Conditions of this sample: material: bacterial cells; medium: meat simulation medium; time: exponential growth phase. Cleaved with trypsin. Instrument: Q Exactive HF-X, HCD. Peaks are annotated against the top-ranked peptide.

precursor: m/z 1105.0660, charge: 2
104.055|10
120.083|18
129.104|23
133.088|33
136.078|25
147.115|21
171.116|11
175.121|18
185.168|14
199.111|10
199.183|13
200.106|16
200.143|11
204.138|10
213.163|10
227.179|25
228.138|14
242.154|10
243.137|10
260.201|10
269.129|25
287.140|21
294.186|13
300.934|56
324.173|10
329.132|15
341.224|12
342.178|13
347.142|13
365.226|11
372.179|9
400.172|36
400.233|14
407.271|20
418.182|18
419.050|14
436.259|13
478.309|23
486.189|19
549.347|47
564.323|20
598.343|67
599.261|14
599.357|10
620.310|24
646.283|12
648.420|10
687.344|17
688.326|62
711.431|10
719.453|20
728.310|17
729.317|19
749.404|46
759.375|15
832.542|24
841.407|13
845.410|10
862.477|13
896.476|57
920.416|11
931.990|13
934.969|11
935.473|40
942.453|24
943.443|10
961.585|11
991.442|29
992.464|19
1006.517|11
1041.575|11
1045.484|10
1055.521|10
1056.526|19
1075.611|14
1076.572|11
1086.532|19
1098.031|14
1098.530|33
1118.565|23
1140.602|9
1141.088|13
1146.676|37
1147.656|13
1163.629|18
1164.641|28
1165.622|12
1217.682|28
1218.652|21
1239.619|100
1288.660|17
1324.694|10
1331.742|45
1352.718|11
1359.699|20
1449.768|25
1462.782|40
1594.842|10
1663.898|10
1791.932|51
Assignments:
147.115: y1 +K
260.201: y2 +I
407.271: y3 +F
478.309: y4 +A
549.347: y5 +A
648.420: y6 +V
719.453: y7 +A
832.542: y8 +I
961.585: y9 +E
1075.611: y10 +N
1146.676: y11 +A
1331.742: y13 +NA
1462.782: y14 +M
1791.932: y17 +PTM
896.476: y17++
931.990: y18++ +A
347.142: b4
418.182: b5 +A
129.104: y1-H2O
329.132: b4-H2O
400.172: b5-H2O
729.317: b8-H2O
242.154: internal AVA
287.140: internal GGTA
104.055: M immonium
120.083: F immonium
Ranked matches:
1. MGGTAPTMMNAANEIAVAAFIK	very likely
PTMs: none
Molecular formula: C95H157N25O29S3
Precursor error: +19.6 ppm
Bond coverage: 15 of 21
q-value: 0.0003
Neutral mass: 2208.117 Da
Order not shown by the fragments: M1-T4, P6-M8, N10-A11